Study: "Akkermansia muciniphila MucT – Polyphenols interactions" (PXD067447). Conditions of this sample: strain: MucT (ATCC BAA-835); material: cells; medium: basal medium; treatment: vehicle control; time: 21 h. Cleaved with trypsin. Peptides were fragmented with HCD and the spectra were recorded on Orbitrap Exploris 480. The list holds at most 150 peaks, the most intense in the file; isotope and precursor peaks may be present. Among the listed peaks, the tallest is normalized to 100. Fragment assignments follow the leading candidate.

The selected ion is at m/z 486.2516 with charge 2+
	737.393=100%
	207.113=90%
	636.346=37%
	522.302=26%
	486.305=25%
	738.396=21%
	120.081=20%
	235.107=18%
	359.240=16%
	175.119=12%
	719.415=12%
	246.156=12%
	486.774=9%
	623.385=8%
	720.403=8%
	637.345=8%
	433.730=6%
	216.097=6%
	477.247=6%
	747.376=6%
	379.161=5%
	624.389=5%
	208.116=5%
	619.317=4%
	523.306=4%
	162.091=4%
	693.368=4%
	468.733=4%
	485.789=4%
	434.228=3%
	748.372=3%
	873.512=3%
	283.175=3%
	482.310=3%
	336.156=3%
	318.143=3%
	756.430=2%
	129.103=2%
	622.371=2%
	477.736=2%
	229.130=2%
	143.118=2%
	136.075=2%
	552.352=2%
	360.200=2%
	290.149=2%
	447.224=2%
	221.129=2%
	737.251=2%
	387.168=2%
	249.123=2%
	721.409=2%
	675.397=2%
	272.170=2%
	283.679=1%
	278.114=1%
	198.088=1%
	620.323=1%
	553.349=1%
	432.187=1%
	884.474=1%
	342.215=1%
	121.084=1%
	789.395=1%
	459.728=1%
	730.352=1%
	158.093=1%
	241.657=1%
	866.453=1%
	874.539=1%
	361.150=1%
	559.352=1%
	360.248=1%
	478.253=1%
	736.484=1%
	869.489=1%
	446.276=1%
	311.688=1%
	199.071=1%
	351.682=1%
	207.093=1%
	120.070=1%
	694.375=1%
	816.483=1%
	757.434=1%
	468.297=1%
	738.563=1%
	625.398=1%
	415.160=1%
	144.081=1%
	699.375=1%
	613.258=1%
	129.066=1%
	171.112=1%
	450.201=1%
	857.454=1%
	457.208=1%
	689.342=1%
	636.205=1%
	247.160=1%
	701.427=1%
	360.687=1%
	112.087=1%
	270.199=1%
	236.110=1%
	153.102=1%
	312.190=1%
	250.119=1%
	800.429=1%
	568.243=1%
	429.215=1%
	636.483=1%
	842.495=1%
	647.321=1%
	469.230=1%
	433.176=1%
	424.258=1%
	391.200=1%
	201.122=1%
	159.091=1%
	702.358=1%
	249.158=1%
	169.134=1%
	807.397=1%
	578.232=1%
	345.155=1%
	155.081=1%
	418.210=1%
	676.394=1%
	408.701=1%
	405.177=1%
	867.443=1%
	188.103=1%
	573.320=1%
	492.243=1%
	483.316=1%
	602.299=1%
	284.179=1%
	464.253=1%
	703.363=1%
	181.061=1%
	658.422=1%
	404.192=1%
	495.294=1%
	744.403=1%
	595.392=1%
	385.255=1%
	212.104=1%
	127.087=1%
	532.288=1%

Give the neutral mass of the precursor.
970.489 Da. Working: subtract the proton mass 1.00728 from the m/z, then multiply by 2.

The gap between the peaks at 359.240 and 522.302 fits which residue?
They sit 163.062 apart, and that matches tyrosine (Y) (residue mass 163.063).

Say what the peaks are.
175.119 y1 +R, 246.156 y2 +A, 359.240 y3 +I, 522.302 y4 +Y, 636.346 y5 +N, 737.393 y6 +T, 235.107 b2 +SF, 336.156 b3 +T, 450.201 b4 +N, 613.258 b5 +Y, 158.093 y1-NH3, 229.130 y2-NH3, 342.215 y3-NH3, 619.317 y5-NH3, 360.687 y6-NH3²⁺, 866.453 y7-H2O, 867.443 y7-NH3, 433.730 y7-H2O²⁺, 318.143 b3-H2O, 432.187 b4-H2O, 207.113 a2, 477.247 p-H2O²⁺, 477.736 p-NH3²⁺, 188.103 int. TN-CO, 198.088 int. TN-H2O, 216.097 int. TN, 221.129 int. FT-CO, 249.123 int. FT, 250.119 int. NY-CO, 278.114 int. NY, 361.150 int. TNY-H2O, 379.161 int. TNY, 391.200 int. NYI, 492.243 int. TNYI, 112.087 Imm-R-NH3, 120.081 Imm-F, 136.075 Imm-Y, 121.084 Imm-F iso1, 208.116 a2 iso1, 236.110 b2 iso1, 247.160 y2 iso1, 434.228 y7-H2O²⁺ iso1, 523.306 y4 iso1, 620.323 y5-NH3 iso1, 637.345 y5 iso1, 738.396 y6 iso1

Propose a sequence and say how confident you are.
SFTNYIAR, 0.99